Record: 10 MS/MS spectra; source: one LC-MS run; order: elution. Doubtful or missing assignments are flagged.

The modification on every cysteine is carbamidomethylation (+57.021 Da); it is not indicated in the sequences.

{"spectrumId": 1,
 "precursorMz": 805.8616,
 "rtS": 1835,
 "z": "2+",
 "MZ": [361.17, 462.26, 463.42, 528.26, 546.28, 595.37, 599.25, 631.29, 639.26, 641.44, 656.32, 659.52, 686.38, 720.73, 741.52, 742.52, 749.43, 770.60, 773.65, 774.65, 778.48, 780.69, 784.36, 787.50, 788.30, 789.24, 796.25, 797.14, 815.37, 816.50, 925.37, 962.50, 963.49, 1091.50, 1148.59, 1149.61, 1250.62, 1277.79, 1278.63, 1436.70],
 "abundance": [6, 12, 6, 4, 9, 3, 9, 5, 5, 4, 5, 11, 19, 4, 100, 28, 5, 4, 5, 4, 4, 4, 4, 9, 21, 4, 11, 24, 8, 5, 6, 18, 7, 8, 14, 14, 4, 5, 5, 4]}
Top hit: LGYEGEFESHTGER (0.99)
Modified residues: none | Theoretical neutral mass: 1609.7009 Da | Precursor mass error: +4.8 ppm | Matched intensity: 46% | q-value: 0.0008 | Precursor neutral mass: 1609.709 Da | Peptide ends: one end was not made by the enzyme | Order taken from the database: G2-Y3, G12-E13
Peak annotations: 361.17 -> y3; 462.26 -> y4; 546.28 -> y9++; 599.25 -> y5; 631.29 -> b6-H2O; 639.26 -> y11++; 686.38 -> y6; 749.43 -> y13++; 778.48 -> b7-H2O; 796.25 -> b7; 797.14 -> precursor-H2O++; 815.37 -> y7; 816.50 -> y7 iso1; 925.37 -> b8; 962.50 -> y8; 963.49 -> y8 iso1; 1091.50 -> y9; 1148.59 -> y10; 1149.61 -> b10; 1250.62 -> b11; 1436.70 -> b13

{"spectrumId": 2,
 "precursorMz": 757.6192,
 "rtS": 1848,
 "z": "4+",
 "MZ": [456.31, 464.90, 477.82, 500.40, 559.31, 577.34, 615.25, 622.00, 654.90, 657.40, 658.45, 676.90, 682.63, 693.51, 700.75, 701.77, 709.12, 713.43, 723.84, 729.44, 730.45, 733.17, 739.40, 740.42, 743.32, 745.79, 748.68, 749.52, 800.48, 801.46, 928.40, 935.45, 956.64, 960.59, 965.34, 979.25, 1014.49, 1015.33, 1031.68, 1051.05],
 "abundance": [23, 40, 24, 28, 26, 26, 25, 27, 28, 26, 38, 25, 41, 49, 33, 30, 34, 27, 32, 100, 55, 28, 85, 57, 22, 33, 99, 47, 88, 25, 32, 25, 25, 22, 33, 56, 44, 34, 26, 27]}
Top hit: STRVDVAAQAASEVDRPAHTTGNDTDKDV at M+1 (0.90)
Modified residues: none | Theoretical neutral mass: 3025.4337 Da | Matched intensity: 46% | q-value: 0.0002 | Precursor neutral mass: 3026.448 Da (M+1 peak) | Order taken from the database: S1-D5, E13-V14, D15-H19, T20-D24, T25-V29
Peak annotations: 464.90 -> b9++; 500.40 -> b10++; 559.31 -> b5; 577.34 -> y5; 654.90 -> b19+++; 658.45 -> b6; 693.51 -> b14++; 700.75 -> y20+++; 729.44 -> b7; 730.45 -> b7 iso1; 743.32 -> y21+++; 800.48 -> b8; 801.46 -> b8 iso1; 928.40 -> b9; 935.45 -> y17++; 979.25 -> y18++; 1014.49 -> y19++

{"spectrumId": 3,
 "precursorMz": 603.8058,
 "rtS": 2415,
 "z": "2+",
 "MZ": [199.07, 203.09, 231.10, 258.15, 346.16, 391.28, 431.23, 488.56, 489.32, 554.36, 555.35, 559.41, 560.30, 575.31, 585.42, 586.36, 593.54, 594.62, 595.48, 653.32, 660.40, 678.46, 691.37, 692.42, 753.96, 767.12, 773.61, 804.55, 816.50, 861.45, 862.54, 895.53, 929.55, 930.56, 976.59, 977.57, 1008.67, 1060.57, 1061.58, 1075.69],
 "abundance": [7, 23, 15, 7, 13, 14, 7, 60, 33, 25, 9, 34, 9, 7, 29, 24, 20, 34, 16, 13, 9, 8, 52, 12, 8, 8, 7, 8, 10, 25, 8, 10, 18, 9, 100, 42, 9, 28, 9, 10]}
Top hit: MVN[Deamidated]GIHYLMK (0.99)
Modified residues: deamidation on N3 | Theoretical neutral mass: 1205.5937 Da | Precursor mass error: +2.8 ppm | Matched intensity: 69% | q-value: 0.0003 | Precursor neutral mass: 1205.597 Da | Order taken from the database: none
Peak annotations: 203.09 -> a2; 231.10 -> b2; 346.16 -> b3; 391.28 -> y3; 431.23 -> y7++; 488.56 -> y8++; 554.36 -> y4; 555.35 -> y4 iso1; 594.62 -> precursor-H2O++; 653.32 -> b6; 691.37 -> y5; 692.42 -> y5 iso1; 804.55 -> y6; 816.50 -> b7; 861.45 -> y7; 862.54 -> y7 iso1; 929.55 -> b8; 930.56 -> b8 iso1; 976.59 -> y8; 977.57 -> y8 iso1; 1060.57 -> b9; 1061.58 -> b9 iso1; 1075.69 -> y9

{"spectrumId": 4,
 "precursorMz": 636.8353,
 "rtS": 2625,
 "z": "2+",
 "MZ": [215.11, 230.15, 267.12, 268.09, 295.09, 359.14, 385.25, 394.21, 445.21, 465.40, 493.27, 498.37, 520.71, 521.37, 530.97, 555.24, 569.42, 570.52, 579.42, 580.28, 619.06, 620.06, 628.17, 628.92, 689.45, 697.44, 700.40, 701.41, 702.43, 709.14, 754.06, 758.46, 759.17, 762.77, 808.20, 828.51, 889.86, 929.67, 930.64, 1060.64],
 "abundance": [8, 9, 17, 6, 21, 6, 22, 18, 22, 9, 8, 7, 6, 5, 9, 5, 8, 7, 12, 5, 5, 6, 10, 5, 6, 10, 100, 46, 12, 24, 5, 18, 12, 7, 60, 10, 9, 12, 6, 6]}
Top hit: DVETKPSMLPR (0.99)
Modified residues: none | Theoretical neutral mass: 1271.6544 Da | Precursor mass error: +1.3 ppm | Matched intensity: 46% | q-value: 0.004 | Precursor neutral mass: 1271.656 Da | Peptide ends: one end was not made by the enzyme | Order taken from the database: P6-M8, L9-R11
Peak annotations: 215.11 -> b2; 385.25 -> y3; 445.21 -> b4; 465.40 -> y8++; 498.37 -> y4-H2O; 555.24 -> b5-H2O; 579.42 -> y10++; 628.17 -> precursor-H2O++; 700.40 -> y6; 701.41 -> y6 iso1; 828.51 -> y7; 929.67 -> y8; 930.64 -> y8 iso1

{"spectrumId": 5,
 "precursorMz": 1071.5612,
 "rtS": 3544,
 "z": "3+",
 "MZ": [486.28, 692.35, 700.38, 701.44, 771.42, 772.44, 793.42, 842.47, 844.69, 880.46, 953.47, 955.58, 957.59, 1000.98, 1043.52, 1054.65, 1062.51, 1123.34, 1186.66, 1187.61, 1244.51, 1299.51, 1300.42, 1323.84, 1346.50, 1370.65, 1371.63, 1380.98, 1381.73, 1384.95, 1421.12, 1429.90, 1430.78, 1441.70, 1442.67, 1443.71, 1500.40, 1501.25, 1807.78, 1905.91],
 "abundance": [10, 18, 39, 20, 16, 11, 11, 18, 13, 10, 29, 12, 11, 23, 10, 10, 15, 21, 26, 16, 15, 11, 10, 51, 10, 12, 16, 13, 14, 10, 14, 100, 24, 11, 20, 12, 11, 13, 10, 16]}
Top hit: LVAAPDGTDKPYLVFLQ[Deamidated]GGPGCESPRPTLR (0.35)
Precursor neutral mass: 3211.662 Da
Peak annotations: 486.28 -> y4; 692.35 -> y13++; 700.38 -> b21+++; 955.58 -> y8; 1000.98 -> y28+++; 1123.34 -> y20++; 1244.51 -> y22++; 1323.84 -> y24++; 1380.98 -> y25++; 1429.90 -> y26++; 1501.25 -> y28++

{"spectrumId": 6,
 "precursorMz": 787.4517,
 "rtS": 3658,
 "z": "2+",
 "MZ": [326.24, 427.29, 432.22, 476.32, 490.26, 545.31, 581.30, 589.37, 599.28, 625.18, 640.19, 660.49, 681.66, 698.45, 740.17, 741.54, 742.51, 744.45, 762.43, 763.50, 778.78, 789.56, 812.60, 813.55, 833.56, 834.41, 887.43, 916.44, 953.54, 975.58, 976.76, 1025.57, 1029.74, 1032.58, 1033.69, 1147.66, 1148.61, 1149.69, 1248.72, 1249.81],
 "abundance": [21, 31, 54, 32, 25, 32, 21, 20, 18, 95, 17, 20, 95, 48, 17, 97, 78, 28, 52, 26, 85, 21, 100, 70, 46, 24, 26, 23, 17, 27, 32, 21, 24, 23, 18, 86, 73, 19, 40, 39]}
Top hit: VLITN[Deamidated]GYAPVLGTVR (0.98)
Modified residues: deamidation on N5 | Theoretical neutral mass: 1572.8875 Da | Precursor mass error: +0.8 ppm | Matched intensity: 70% | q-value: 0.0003 | Precursor neutral mass: 1572.889 Da | Order taken from the database: V1-L2, P9-V10, G12-R15
Peak annotations: 326.24 -> b3; 427.29 -> b4; 432.22 -> y4; 545.31 -> y5; 581.30 -> b6-H2O; 599.28 -> b6; 625.18 -> y12++; 681.66 -> y13++; 741.54 -> y7; 744.45 -> b7-H2O; 762.43 -> b7; 763.50 -> b7 iso1; 778.78 -> precursor-H2O++; 812.60 -> y8; 833.56 -> b8; 834.41 -> b8 iso1; 975.58 -> y9; 1029.74 -> b10; 1032.58 -> y10; 1033.69 -> y10 iso1; 1147.66 -> y11; 1148.61 -> y11 iso1; 1248.72 -> y12; 1249.81 -> y12 iso1

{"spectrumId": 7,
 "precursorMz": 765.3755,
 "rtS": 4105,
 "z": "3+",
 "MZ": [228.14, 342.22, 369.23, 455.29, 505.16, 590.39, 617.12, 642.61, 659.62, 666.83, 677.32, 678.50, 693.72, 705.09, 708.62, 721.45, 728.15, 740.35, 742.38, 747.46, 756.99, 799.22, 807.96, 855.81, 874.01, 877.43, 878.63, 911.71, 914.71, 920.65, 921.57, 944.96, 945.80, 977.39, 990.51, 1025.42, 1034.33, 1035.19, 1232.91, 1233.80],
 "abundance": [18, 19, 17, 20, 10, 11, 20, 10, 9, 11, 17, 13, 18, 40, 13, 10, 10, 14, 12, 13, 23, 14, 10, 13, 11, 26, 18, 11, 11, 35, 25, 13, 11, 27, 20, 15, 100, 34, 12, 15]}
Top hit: NLNIENLEFSQN[Deamidated]HIAFFDK (0.50); else NLNIENLEFSQ[Deamidated]NHIAFFDK (0.20); else NLNIEN[Deamidated]LEFSQNHIAFFDK (0.10)
The site of the modification is ambiguous.
Precursor neutral mass: 2293.105 Da
Peak annotations, assuming the first: 228.14 -> b2; 342.22 -> b3; 455.29 -> b4; 740.35 -> y6; 742.38 -> y12++; 799.22 -> y13++; 855.81 -> y14++; 877.43 -> y7; 878.63 -> y7 iso1; 920.65 -> y15++; 977.39 -> y16++; 1034.33 -> y17++

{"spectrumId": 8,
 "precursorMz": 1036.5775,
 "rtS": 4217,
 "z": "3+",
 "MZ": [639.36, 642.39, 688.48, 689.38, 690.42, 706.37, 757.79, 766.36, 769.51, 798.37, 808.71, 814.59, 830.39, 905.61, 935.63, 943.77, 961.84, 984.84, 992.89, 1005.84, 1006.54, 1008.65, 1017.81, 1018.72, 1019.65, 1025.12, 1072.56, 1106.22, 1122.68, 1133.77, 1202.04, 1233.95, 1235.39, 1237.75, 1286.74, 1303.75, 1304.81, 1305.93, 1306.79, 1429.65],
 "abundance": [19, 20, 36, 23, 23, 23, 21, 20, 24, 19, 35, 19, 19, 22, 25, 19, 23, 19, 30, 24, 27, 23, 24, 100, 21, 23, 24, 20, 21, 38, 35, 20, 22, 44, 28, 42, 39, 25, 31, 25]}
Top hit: AALLQHAGGGPVLLGHTLDDQ[Deamidated]AETVLLGLAR (0.45)
Precursor neutral mass: 3106.711 Da
Peak annotations: 642.39 -> y6; 808.71 -> y15++; 905.61 -> y17++; 961.84 -> y18++; 1018.72 -> y19++; 1072.56 -> b12; 1133.77 -> b23++; 1202.04 -> y24++; 1233.95 -> b25++; 1237.75 -> y25++; 1286.74 -> y12

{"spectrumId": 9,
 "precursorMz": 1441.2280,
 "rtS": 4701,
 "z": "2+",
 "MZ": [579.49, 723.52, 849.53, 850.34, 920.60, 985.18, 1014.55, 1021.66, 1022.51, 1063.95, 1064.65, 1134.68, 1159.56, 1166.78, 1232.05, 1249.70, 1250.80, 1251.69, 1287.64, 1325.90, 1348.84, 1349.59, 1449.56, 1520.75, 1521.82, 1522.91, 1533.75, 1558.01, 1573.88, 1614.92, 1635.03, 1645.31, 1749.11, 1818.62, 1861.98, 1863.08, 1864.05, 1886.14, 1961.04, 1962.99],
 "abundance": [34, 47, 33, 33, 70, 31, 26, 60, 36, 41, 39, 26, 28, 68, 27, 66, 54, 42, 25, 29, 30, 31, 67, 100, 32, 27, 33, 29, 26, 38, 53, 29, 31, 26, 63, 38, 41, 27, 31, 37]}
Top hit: FATVAVSTLENN[Deamidated]LGDVDLTAQAASAFVR (0.55); else FATVAVSTLEN[Deamidated]NLGDVDLTAQAASAFVR (0.20)
The site of the modification is ambiguous.
Precursor neutral mass: 2880.441 Da
Peak annotations, assuming the first: 579.49 -> y5; 849.53 -> y8; 920.60 -> y9; 1021.66 -> y10; 1022.51 -> y10 iso1; 1134.68 -> y11; 1249.70 -> y12; 1250.80 -> y12 iso1; 1348.84 -> y13; 1520.75 -> y15; 1521.82 -> y15 iso1; 1533.75 -> b15; 1614.92 -> b16-H2O; 1749.11 -> y17

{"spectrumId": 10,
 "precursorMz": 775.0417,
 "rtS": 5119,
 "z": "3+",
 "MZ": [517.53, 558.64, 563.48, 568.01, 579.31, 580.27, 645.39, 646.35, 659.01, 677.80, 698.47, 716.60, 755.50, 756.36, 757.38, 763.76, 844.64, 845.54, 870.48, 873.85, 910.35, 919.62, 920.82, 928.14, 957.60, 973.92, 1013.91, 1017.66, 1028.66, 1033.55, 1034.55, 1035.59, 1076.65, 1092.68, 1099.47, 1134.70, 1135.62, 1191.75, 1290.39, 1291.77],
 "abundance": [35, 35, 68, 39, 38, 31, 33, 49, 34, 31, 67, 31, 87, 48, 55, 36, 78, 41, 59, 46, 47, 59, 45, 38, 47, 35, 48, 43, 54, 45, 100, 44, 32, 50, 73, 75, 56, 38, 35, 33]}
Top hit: unknown
Precursor neutral mass: 2322.103 Da

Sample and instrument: Species: Cutibacterium granulosum DSM 20700. The protease here was trypsin. Spectra were recorded on Orbitrap Fusion Lumos using CID fragmentation. Fragments were measured at unit resolution, so match them within 0.5 m/z.